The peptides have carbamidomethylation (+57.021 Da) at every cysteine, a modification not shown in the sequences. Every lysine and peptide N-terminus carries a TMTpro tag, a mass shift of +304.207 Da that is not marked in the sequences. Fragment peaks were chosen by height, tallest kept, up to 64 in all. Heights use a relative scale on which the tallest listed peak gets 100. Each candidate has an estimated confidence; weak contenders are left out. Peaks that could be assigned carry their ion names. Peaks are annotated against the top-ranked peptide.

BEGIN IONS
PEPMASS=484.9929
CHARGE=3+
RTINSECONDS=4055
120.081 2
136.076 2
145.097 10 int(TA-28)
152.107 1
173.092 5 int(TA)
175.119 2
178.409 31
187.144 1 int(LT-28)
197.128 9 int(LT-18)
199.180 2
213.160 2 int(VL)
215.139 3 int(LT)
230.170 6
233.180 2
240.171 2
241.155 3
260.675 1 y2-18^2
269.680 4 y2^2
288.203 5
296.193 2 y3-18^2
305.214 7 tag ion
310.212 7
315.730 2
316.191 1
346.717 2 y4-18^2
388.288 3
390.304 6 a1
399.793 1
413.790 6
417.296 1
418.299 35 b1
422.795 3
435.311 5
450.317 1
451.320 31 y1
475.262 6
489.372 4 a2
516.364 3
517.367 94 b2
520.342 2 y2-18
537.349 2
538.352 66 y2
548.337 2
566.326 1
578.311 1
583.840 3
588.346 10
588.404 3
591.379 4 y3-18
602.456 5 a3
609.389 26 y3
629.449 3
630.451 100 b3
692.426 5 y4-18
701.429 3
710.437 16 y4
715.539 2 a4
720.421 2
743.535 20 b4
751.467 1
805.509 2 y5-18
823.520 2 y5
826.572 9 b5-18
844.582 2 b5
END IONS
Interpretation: LVLLTASK
Assignment confidence: secure
Mods: only the fixed ones
Chemical formula: C55[13C]14H123N11[15N]4O17
Precursor error: -0.3 ppm
Matched intensity: 79%
Bonds covered: 7 of 7
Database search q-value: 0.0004
Protein: FLYWCH family member 2 (FLYWCH2, Q96CP2)

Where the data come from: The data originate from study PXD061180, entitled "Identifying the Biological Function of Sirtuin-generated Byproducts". The sample was sourced from Homo sapiens. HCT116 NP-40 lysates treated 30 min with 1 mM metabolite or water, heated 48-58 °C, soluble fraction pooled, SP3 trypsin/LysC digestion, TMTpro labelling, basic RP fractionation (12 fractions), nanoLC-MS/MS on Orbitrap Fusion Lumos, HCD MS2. Conditions of this sample: strain: HCT116; material: cell lysate; extract: soluble fraction after 48-58 °C heat gradient; multiplexed treatments: water control, O-acetyl-ADP-ribose, ADP-ribose, nicotinamide, NAD, AMP (1 mM each). Proteins were proteolysed with trypsin. Setup: Orbitrap Fusion Lumos, HCD.